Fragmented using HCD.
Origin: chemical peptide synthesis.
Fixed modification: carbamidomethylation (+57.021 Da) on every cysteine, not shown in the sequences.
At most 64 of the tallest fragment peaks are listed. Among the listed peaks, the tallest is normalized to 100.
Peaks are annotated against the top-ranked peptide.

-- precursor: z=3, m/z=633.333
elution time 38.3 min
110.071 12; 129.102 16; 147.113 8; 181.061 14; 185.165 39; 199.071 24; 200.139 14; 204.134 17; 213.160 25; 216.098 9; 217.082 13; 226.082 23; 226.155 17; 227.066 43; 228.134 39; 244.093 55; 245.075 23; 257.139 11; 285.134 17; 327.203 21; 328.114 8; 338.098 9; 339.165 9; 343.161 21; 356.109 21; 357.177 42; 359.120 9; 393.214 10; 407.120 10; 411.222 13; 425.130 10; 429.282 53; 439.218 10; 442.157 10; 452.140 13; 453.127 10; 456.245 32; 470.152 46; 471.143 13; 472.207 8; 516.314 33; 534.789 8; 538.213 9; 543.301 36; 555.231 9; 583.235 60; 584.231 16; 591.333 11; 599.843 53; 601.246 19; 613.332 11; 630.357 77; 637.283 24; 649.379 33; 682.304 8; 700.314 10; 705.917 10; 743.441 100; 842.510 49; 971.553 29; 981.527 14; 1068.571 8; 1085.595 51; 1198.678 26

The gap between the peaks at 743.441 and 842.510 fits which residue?
Peak-to-peak difference 99.069; matches valine (V), residue mass 99.068.

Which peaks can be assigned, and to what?
* 743.44 = y7
* 630.36 = y6
* 583.24 = b5-H2O
* 244.09 = int(EN)
* 599.84 = y11++
* 429.28 = y4
* 1085.60 = y10
* 842.51 = y8
* 470.15 = b4-H2O
* 227.07 = b2-H2O
* 357.18 = int(ENL)
* 185.17 = int(LV-CO)
* 228.13 = int(NL)
* 543.30 = y10++
* 516.31 = y5
* 649.38 = y12++
* 456.25 = int(ENLV)
* 971.55 = y9
* 1198.68 = y11
* 213.16 = int(LV)
* 226.08 = int(EN-H2O)
* 245.08 = b2
* 327.20 = int(NLV)
* 356.11 = b3-H2O
* 343.16 = int(NEV)
* 601.25 = b5
* 204.13 = y2
* 226.16 = int(PK)
* 129.10 = y1-H2O
* 200.14 = int(NL-CO)
* 217.08 = a2
* 613.33 = y6-NH3
* 591.33 = y11-NH3++
* 700.31 = b6
* 705.92 = y13++
* 339.17 = int(ENL-H2O)
* 359.12 = int(DEN)
* 216.10 = int(EN-CO)
* 682.30 = b6-H2O
* 1068.57 = y10-NH3
* 534.79 = y10-NH3++
* 147.11 = y1
* 472.21 = int(DENL)

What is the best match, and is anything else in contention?
EDENLVINEVINSPKGK
ID confidence: secure

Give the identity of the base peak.
m/z 743.441 = y7; the last 7 residues (INSPKGK), charge 1+.